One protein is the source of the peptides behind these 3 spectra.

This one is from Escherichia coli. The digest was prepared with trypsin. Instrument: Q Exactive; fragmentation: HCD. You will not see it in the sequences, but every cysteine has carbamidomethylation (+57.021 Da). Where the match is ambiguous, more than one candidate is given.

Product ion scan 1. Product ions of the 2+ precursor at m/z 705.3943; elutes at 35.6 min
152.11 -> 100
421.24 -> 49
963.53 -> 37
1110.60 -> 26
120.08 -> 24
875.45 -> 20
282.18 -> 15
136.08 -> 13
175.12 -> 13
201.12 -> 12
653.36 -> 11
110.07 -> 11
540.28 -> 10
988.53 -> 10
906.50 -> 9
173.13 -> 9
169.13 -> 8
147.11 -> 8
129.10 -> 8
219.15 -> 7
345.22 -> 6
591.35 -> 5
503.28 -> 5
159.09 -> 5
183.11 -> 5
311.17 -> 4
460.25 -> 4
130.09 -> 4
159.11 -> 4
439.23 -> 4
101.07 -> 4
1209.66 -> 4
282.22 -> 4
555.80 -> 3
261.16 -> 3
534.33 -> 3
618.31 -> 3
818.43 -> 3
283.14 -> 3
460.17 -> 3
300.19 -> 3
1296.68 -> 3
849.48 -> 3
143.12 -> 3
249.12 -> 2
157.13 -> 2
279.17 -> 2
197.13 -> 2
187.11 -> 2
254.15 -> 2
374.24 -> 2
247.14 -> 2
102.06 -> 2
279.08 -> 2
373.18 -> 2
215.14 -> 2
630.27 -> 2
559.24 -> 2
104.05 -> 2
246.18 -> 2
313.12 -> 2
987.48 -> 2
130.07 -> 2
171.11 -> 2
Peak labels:
175.12,y_1
439.23,y_3
540.28,y_4
653.36,y_5
849.48,y_6
906.50,y_7
963.53,y_8
1110.60,y_9
555.80,y_9^2
1209.66,y_10
1296.68,y_11
201.12,b_2
300.19,b_3
183.11,b_2-H2O
282.18,b_3-H2O
173.13,a_2
311.17,int(GGK(+68.03))
120.08,F immonium
136.08,Y immonium
Putative peptide: LSVFGGK(+68.03)LTTYR
Conf.: strong, 90%

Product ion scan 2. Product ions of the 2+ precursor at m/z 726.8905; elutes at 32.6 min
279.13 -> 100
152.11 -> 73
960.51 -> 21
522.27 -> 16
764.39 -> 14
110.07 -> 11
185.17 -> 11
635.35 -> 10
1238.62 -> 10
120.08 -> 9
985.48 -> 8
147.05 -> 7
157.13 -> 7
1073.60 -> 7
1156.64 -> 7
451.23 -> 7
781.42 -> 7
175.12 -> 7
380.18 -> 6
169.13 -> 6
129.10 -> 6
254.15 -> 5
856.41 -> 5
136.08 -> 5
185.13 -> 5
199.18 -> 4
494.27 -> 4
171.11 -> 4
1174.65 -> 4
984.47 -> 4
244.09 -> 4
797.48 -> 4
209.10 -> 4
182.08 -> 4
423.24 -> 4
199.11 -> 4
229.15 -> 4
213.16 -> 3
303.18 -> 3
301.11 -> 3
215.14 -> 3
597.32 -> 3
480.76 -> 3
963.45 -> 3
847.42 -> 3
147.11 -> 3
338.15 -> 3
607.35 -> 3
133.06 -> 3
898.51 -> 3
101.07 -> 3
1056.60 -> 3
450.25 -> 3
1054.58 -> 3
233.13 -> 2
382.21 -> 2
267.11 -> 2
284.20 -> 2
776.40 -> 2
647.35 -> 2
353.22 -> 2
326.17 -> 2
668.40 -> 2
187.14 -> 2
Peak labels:
182.08,y_1
279.13,y_2
380.18,y_3
185.13,b_2
451.23,b_4
522.27,b_5
635.35,b_6
764.39,b_7
960.51,b_8
480.76,b_8^2
1073.60,b_9
1174.65,b_10
1156.64,b_10-H2O
157.13,a_2
494.27,a_5
607.35,a_6
171.11,int(TP-CO)
187.14,int(LT-CO)
199.11,int(TP)
209.10,int(HA)
215.14,int(LT)
267.11,int(EH)
326.17,int(EK(+68.03))
338.15,int(AEH)
110.07,H immonium
136.08,Y immonium
Putative peptide: LAEHALEK(+68.03)LTPY
Conf.: strong, 90%

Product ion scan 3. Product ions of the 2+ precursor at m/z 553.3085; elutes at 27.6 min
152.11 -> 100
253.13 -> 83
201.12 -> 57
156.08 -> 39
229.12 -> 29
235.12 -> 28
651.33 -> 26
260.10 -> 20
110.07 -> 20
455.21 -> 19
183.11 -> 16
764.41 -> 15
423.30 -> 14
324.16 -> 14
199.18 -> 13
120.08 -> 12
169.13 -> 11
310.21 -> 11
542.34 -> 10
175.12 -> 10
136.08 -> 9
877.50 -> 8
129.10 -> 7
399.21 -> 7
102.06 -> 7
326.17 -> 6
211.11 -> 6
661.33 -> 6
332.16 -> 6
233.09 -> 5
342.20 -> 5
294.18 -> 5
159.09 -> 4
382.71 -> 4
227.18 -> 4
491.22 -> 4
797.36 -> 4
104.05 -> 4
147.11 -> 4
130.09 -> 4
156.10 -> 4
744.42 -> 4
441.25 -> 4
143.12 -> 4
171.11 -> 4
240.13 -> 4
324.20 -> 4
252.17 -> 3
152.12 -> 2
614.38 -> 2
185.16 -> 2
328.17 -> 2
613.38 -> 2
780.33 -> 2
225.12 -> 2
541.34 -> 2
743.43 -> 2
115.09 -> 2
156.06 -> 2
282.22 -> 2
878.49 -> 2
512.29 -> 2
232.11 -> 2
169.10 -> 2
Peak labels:
156.08,y_1
253.13,y_2
324.16,y_3
455.21,y_4
651.33,y_5
326.17,y_5^2
764.41,y_6
382.71,y_6^2
877.50,y_7
229.12,b_2
342.20,b_3
235.12,y_2-H2O
211.11,b_2-H2O
324.20,b_3-H2O
102.06,a_1
201.12,a_2
169.10,int(AP)
199.18,int(LL-CO)
227.18,int(LL)
282.22,int(LK(+68.03)-CO)
310.21,int(LK(+68.03))
328.17,int(K(+68.03)M)
399.21,int(K(+68.03)MA)
423.30,int(LLK(+68.03))
441.25,int(LK(+68.03)M)
512.29,int(LK(+68.03)MA)
104.05,M immonium
110.07,H immonium
Putative peptide: EVLLK(+68.03)MAPH
Conf.: strong, 90%

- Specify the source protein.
  Aerobic glycerol-3-phosphate dehydrogenase (glpD, P13035).

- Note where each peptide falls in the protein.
  EVLLKMAPH (72-80), LSVFGGKLTTYR (348-359), LAEHALEKLTPY (361-372).

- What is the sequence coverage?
  The covered part amounts to 33 of 501 residues (7%).